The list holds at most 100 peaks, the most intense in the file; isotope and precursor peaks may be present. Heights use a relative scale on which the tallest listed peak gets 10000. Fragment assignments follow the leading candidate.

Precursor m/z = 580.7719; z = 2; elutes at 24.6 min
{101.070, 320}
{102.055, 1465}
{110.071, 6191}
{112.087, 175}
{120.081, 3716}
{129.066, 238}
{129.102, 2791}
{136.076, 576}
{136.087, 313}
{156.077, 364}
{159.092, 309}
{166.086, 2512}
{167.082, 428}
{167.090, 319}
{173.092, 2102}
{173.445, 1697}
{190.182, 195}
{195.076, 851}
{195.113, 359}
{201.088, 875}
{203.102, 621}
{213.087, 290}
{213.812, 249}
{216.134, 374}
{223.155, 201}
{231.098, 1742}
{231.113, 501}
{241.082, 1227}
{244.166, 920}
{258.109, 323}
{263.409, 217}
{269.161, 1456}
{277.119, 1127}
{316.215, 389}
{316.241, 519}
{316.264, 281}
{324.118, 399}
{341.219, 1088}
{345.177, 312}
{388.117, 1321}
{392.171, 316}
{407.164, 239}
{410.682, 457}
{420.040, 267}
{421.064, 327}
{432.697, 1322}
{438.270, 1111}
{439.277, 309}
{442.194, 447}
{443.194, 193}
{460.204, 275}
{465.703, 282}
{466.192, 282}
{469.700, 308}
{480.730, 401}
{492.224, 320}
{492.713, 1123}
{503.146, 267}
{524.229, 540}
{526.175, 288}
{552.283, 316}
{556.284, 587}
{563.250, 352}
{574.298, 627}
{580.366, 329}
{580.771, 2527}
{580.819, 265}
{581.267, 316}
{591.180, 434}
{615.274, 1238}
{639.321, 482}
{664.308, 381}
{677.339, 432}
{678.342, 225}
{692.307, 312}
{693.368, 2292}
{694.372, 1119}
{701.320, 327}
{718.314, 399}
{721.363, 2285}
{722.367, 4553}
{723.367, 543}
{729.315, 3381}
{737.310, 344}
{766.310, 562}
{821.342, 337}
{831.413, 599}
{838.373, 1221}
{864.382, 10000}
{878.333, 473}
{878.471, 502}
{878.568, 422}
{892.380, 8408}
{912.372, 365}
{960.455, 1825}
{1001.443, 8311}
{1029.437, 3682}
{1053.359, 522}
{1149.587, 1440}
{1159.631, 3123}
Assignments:
| m/z | ion |
|---|---|
| 269.161 | y2 +HI |
| 831.413 | y6 |
| 960.455 | y7 +E |
| 480.730 | y7 2+ |
| 201.088 | b2 +AE |
| 615.274 | b5 +EER |
| 729.315 | b6 +N |
| 892.380 | b7 +Y |
| 1029.437 | b8 +H |
| 173.092 | a2 |
| 701.320 | a6 |
| 864.382 | a7 |
| 1001.443 | a8 |
| 580.771 | precursor 2+ |
| 102.055 | imm. E |
| 110.071 | imm. H |
| 112.087 | imm. R-NH3 |
| 136.076 | imm. Y |
Possible identities:
#1 AEEERNYHI	0.99
Modifications: none; Elemental formula: C49H73N15O18; Mass error: +3.0 ppm; Bonds covered: 6 of 8; Protein's organism: Homo sapiens; Observed mass: 1159.529 Da

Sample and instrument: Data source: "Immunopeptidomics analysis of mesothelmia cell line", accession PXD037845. Derived from Homo sapiens. Protease treatment was omitted before the peptides were measured. The peptides were measured on Orbitrap Fusion.